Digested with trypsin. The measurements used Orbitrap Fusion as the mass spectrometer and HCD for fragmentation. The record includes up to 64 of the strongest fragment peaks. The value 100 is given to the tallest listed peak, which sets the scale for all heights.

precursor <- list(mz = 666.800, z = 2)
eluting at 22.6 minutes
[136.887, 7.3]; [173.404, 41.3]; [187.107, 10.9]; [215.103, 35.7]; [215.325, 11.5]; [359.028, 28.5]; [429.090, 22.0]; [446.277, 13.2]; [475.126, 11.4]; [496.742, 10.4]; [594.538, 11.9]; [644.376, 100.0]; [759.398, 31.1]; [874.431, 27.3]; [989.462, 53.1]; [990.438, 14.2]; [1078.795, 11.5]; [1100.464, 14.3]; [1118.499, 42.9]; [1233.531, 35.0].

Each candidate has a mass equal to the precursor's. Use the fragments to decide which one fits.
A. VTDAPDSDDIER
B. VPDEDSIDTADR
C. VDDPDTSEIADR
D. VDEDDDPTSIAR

The answer is D. Matched fragment ions of the b and y series: 1 for A, 1 for B, 3 for C and 8 for D.

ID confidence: very high, 99%
Marked peaks: 446.277 = y4, 644.376 = y6, 759.398 = y7, 874.431 = y8, 989.462 = y9, 1118.499 = y10, 1233.531 = y11, 215.103 = b2, 187.107 = a2